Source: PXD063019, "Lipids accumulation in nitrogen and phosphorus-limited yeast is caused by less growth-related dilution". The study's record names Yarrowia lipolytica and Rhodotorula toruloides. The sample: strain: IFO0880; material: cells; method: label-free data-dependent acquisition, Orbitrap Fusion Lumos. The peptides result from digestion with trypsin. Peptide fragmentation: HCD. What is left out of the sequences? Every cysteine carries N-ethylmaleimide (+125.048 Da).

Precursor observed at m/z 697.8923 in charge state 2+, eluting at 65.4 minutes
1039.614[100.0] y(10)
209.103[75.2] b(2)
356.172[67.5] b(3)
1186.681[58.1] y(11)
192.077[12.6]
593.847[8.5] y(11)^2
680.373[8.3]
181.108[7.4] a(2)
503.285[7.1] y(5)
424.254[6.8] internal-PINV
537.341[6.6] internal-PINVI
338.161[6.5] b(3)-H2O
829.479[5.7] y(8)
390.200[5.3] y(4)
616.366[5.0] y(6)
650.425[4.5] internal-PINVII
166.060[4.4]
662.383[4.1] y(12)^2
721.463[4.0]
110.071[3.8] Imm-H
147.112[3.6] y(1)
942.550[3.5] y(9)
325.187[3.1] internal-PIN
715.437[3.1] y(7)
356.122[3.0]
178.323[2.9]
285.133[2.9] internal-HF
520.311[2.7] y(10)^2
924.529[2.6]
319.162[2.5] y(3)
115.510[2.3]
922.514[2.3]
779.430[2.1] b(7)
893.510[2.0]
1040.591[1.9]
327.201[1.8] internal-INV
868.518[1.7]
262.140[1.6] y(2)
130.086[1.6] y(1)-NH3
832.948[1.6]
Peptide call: AHFPINVIIAGDK
Match probability: 0.99
Modified residues: none
Calculated mass: 1393.7718 Da
Error: -1.2 ppm
Matched intensity: 89%
Precursor neutral mass: 1393.770 Da